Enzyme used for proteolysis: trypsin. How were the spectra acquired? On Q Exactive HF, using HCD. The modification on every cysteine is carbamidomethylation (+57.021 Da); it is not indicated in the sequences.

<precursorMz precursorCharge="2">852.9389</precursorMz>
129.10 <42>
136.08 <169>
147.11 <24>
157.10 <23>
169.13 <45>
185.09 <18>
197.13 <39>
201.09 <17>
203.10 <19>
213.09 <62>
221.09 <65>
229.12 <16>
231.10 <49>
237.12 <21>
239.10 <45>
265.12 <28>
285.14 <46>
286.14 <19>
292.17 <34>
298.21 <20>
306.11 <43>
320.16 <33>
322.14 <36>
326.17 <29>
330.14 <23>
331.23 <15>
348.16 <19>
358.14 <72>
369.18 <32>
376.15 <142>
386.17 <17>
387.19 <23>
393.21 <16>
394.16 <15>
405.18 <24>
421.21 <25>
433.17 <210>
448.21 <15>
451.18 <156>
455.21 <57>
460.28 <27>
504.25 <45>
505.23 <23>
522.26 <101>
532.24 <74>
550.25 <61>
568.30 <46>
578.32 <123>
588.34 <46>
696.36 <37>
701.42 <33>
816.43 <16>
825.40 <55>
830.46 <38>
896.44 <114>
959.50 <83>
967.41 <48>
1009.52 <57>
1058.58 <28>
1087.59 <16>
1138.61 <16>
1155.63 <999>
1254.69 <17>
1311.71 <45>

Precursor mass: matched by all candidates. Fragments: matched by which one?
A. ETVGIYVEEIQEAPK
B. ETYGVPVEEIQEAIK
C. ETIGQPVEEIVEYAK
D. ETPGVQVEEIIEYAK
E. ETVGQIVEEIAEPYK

B
Ion types: b and y; matched: 3 for A, 16 for B, 2 for C, 2 for D and 3 for E.

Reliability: secure
Explained peaks:
- y10, 1155.63
- b4-H2O, 433.17
- imm. Y, 136.08
- b4, 451.18
- b3-H2O, 376.15
- y10 2+, 578.32
- a5, 522.26
- y8, 959.50
- b5-H2O, 532.24
- internal YG, 221.09
- b2-H2O, 213.09
- b5, 550.25
- internal PVEE, 455.21
- b2, 231.10
- internal PVEEI, 568.30
- y5, 588.34
- internal VP-CO, 169.13
- y12, 1311.71
- y1-H2O, 129.10
- internal VP, 197.13
- y7, 830.46
- internal PVEEIQ, 696.36
- internal TYG, 322.14
- internal YGV, 320.16
- y6, 701.42
- internal PVE, 326.17
- y9, 1058.58
- internal TY, 265.12
- y4, 460.28
- internal TYGV, 421.21
- y1, 147.11
- internal GV, 157.10
- internal TY-CO, 237.12
- a2, 203.10
- y11, 1254.69
- internal EA, 201.09
- internal VE, 229.12
- y3, 331.23
- b3, 394.16